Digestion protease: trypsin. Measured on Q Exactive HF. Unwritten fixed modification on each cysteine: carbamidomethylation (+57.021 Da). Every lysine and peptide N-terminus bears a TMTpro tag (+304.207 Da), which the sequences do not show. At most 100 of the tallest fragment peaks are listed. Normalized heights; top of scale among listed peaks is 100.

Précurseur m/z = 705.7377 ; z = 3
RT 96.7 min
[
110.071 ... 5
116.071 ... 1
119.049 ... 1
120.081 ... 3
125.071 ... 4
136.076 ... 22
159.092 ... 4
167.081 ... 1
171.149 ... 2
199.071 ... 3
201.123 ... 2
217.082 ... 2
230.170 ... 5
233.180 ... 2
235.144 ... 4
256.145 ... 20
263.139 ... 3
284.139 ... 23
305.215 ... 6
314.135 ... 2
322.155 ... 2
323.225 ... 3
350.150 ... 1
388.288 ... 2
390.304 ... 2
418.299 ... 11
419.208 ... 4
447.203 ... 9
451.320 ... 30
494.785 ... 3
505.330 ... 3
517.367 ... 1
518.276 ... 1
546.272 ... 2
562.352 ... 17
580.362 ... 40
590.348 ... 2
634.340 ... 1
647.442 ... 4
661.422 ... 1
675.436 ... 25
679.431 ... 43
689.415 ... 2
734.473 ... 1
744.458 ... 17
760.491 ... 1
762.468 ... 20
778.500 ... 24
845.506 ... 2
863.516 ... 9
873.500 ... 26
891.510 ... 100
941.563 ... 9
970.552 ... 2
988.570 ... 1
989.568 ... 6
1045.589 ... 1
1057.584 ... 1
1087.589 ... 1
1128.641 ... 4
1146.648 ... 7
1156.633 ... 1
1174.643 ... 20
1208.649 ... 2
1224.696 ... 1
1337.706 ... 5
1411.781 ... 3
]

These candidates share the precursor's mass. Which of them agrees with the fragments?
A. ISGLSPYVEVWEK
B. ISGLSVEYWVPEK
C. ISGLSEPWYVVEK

Answer: C
Matches (b and y ions) = 7 for A, 7 for B and 15 for C.

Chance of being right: 0.99
Assigned peaks: 136.076 Imm-Y, 159.092 Imm-W, 199.071 int. SE-18, 201.123 int. LS, 217.082 int. SE, 235.144 int. YV-28, 256.145 int. PW-28, 263.139 int. YV, 284.139 int. PW, 305.215 whole tag, 314.135 int. SEP, 322.155 int. WY-28, 350.150 int. WY, 390.304 a_1, 418.299 b_1, 447.203 int. PWY, 451.320 y_1, 505.330 b_2, 546.272 int. PWYV, 562.352 b_3, 580.362 y_2, 647.442 a_4, 661.422 y_3-18, 675.436 b_4, 679.431 y_3, 734.473 a_5, 744.458 b_5-18, 760.491 y_4-18, 762.468 b_5, 778.500 y_4, 863.516 a_6, 873.500 b_6-18, 891.510 b_6, 941.563 y_5, 970.552 b_7-18, 988.570 b_7, 1146.648 a_8, 1156.633 b_8-18, 1174.643 b_8, 1224.696 y_7, 1337.706 b_9